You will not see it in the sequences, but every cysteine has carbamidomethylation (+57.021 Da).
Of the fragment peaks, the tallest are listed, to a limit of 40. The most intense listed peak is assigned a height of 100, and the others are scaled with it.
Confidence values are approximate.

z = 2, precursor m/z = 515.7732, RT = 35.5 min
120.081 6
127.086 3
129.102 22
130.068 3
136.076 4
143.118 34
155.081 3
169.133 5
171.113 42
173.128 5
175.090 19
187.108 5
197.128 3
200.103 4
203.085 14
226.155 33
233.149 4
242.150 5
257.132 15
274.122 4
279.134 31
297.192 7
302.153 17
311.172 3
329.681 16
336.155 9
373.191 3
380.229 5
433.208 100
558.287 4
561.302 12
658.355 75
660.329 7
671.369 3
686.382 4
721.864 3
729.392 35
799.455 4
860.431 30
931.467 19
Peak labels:
ion	m/z
y2 +PY	279.134
y3 +G	336.155
y4 +P	433.208
y5 +K	561.302
y6 +P	658.355
y6++	329.681
y7 +A	729.392
y8 +M	860.431
y9 +A	931.467
b2 +VA	171.113
b3 +M	302.153
b4 +A	373.191
a2	143.118
int PG-CO	127.086
int PG	155.081
int AM-CO	175.090
int AM	203.085
int PK	226.155
int AMA	274.122
int APK	297.192
int PKPG	380.229
Y immonium	136.076
Putative peptide: VAMAPKPGPY - 0.99
Molecular formula: C48H75N11O12S
Precursor mass error: +0.1 ppm
Cleavages seen: 8 of 9
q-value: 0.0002
Source protein: Adenylyl cyclase-associated protein 1 (CAP1, Q01518)
Position in protein: 144-153
Residues the ladder does not order: P9-Y10

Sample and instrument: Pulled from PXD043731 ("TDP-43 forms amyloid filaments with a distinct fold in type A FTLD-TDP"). Species of origin: Homo sapiens. The enzyme used for digestion was chymotrypsin. Instrument and fragmentation method: Orbitrap Eclipse, HCD.